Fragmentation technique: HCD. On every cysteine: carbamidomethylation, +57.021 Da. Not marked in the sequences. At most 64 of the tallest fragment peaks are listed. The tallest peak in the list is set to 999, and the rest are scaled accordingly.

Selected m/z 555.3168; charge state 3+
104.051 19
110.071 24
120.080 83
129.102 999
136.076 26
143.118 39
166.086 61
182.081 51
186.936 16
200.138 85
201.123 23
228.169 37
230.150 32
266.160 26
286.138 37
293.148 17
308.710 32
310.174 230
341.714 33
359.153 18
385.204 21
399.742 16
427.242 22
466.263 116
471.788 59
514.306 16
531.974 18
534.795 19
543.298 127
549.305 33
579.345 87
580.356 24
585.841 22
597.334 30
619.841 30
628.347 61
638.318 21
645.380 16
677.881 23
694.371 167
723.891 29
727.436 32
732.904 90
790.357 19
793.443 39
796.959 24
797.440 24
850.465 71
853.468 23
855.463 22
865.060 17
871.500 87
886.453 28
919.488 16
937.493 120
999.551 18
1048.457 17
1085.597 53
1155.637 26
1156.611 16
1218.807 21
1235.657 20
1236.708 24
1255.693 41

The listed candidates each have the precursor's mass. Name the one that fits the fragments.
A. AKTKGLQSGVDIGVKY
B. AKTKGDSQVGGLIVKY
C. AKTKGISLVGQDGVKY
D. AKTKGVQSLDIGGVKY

Select A (AKTKGLQSGVDIGVKY). Matched b and y fragment ions: 19 for A, 9 for B, 10 for C and 10 for D.

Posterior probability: 99%
Peak annotations: 310.17: y2, 694.37: y6, 543.30: b11^2, 937.49: y9, 466.26: y4, 732.90: y14^2, 579.35: y5, 871.50: b9, 200.14: b2, 850.47: y8, 628.35: b13^2, 1085.60: b11, 182.08: y1, 1255.69: b13, 793.44: y7, 228.17: int VK, 286.14: int DIG, 549.31: parent-18^3, 727.44: b7, 230.15: int KT, 619.84: b13-17^2, 723.89: y14-18^2, 136.08: Y immonium, 796.96: y15^2, 797.44: b8-17, 853.47: b9-18, 677.88: b14^2, 427.24: b9-18^2, 385.20: int GVDI, 1235.66: y12, 534.80: b11-17^2, 359.15: int SGVD, 293.15: y2-17, 919.49: y9-18